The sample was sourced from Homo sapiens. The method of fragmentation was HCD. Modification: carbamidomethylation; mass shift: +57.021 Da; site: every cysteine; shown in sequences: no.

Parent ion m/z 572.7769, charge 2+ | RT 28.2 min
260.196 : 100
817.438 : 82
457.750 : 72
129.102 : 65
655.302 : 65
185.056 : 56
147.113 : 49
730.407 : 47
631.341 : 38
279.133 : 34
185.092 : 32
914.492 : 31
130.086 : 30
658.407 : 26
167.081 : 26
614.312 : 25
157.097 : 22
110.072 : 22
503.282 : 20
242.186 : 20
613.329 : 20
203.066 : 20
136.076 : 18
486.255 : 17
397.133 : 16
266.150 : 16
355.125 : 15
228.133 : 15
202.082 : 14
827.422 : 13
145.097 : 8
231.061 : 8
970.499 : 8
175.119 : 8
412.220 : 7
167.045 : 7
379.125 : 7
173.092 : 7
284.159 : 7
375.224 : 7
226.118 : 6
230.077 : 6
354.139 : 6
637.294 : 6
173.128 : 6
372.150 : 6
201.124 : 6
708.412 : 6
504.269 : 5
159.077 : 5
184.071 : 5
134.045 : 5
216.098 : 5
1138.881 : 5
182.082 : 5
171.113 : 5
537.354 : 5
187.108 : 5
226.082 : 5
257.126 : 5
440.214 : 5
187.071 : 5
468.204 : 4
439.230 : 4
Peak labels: {"y1-H2O+": 129.10, "y1-NH3+": 130.09, "y1+": 147.11, "PS-CO internal": 157.10, "PS-H2O internal": 167.08, "PS internal": 185.09, "SV internal": 187.11, "a2+": 203.07, "VQ internal": 228.13, "b2+": 231.06, "y2-H2O+": 242.19, "QQ internal": 257.13, "y2+": 260.20, "PSV-H2O internal": 266.15, "PSV internal": 284.16, "QQD internal": 372.15, "y3+": 375.22, "b4-H2O+": 397.13, "PSVQ internal": 412.22, "y8++": 457.75, "y4-NH3+": 486.26, "y4+": 503.28, "y5-H2O+": 613.33, "y5-NH3+": 614.31, "y5+": 631.34, "PSVQQD internal": 655.30, "y6+": 730.41, "y7+": 817.44, "y8+": 914.49}
Match: N[Deamidated]DPSVQQDIK
Estimated probability: 99%
Modified residues: deamidation on N1
Chemical formula: C47H77N13O20
Mass error: -1.3 ppm
Intensity explained: 71%
Bond coverage: 8 of 9
Source protein: Endoplasmic reticulum chaperone BiP (HSPA5, P11021)
Protein positions: 104-113
Protein's organism: Homo sapiens
Precursor neutral mass: 1143.539 Da